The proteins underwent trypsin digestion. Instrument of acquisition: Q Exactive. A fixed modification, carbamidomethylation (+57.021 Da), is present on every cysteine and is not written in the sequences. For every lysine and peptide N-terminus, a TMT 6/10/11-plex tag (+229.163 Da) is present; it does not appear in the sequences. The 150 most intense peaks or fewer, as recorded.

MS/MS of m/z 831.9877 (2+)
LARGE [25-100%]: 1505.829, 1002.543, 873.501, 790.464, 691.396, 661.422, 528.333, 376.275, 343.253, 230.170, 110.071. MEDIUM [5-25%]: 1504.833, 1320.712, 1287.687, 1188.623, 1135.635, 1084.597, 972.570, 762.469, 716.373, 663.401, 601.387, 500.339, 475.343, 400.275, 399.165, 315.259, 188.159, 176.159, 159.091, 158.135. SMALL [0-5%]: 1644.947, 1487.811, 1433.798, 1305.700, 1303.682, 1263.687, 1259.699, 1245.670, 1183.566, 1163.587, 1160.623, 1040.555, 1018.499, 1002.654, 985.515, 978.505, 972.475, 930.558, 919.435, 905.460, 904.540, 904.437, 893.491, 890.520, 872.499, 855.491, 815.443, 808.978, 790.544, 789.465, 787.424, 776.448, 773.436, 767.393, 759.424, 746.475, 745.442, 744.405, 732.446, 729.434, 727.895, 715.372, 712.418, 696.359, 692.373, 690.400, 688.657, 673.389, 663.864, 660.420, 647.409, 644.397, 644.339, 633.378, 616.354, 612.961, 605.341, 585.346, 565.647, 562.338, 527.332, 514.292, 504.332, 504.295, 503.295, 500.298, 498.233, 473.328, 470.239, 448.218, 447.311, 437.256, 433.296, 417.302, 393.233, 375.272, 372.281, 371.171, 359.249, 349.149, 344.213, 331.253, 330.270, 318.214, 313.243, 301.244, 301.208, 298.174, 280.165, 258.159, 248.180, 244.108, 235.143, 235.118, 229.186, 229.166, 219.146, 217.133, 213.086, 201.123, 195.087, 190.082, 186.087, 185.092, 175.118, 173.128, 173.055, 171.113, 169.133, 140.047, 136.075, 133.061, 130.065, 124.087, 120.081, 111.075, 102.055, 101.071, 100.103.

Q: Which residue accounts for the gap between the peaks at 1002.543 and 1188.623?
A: The difference is 186.080, which corresponds to tryptophan (W), residue mass 186.079.

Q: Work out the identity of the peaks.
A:
376.28,y1 +K
475.34,y2 +V
661.42,y3 +W
776.45,y4 +D
873.50,y5 +P
437.26,y5^2+
972.57,y6 +V
1135.64,y7 +Y
1263.69,y8 +Q
1320.71,y9 +G
343.25,b1 +I
400.28,b2 +G
528.33,b3 +Q
691.40,b4 +Y
790.46,b5 +V
1002.54,b7 +PD
1188.62,b8 +W
1287.69,b9 +V
359.25,y1-17
644.40,y3-17
759.42,y4-17
855.49,y5-18
1245.67,y8-18
1303.68,y9-17
673.39,b4-18
773.44,b5-17
985.52,b7-17
315.26,a1
372.28,a2
500.34,a3
663.40,a4
762.47,a5
1160.62,a8
1259.70,a9
185.09,internal PD-28
186.09,internal GQ
213.09,internal PD
349.15,internal GQY
399.17,internal PDW
448.22,internal GQYV
498.23,internal VPDW
101.07,imm Q
136.08,imm Y
159.09,imm W
230.17,cleaved tag

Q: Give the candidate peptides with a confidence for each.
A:
  IGQYVPDWVK (confidence 99%)

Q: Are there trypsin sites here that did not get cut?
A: Missed sites: 0.

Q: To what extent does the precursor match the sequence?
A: Compared with the calculated m/z (831.9846), the error amounts to +3.7 ppm.